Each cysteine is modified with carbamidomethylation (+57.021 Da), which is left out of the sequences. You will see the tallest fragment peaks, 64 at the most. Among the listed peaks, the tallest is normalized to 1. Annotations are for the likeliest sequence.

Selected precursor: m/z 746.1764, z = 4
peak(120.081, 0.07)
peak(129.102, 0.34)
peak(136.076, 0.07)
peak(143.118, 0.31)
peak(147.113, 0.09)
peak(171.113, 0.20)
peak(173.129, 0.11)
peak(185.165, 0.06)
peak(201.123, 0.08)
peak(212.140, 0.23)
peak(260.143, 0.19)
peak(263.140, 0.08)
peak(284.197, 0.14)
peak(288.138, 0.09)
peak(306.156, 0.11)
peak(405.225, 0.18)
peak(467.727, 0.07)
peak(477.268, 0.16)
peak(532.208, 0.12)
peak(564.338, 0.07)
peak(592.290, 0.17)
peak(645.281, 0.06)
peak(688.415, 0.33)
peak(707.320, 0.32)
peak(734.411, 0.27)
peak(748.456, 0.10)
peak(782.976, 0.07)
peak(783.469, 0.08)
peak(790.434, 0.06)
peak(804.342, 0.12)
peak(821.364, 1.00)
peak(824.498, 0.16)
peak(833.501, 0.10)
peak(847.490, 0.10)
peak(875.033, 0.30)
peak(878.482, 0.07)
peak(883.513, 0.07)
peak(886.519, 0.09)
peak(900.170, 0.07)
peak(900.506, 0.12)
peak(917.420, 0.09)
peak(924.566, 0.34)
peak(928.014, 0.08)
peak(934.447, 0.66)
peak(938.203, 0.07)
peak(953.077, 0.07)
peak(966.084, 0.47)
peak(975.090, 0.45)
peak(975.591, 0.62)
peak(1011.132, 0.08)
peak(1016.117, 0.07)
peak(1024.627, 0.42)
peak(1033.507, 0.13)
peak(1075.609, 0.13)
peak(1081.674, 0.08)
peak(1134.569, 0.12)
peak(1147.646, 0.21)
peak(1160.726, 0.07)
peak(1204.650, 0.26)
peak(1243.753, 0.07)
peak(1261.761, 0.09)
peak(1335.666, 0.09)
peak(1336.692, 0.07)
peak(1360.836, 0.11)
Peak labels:
y_1-H2O 129.102
a_2 143.118
y_1 147.113
b_2 171.113
int(VT-CO) 173.129
int(VT) 201.123
b_3 284.197
y_6-NH3++ 288.138
int(PAH) 306.156
int(PAHV) 405.225
y_9++ 467.727
y_5 477.268
b_11++ 564.338
y_6 592.290
b_7 688.415
y_7 707.320
b_14++ 748.456
y_8-NH3 804.342
y_8 821.364
b_17++ 875.033
y_17++ 878.482
b_9 886.519
y_26+++ 900.170
y_26+++ iso1 900.506
y_9-NH3 917.420
b_18++ 924.566
y_18++ 928.014
y_9 934.447
b_19-H2O++ 966.084
b_19++ 975.090
b_19++ iso1 975.591
b_20-NH3++ 1016.117
b_20++ 1024.627
y_10 1033.507
y_11 1134.569
y_22++ 1147.646
Rank 1: GILPAHVPTLQVLRPGVVTVLNDDGSSVK
Reliability: almost certain, 99%
Modified residues: none
Chemical formula: C133H225N37O40
Precursor error: +1.9 ppm
Intensity explained: 73%
Termini: one end was not made by the enzyme
Residues whose order the peaks leave open: G1-I2, P4-V7, P8-T9, L10-Q11, L13-R14, P15-V17, G25-V28

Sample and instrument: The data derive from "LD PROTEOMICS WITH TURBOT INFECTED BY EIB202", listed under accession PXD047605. Taxon: Scophthalmus maximus. Sample details: material: liver lipid droplets; time: 48 hours post-injection; treatment: PBS injection (control). Proteins were subjected to digestion with trypsin. Instrument: Q Exactive HF (fragmentation by HCD).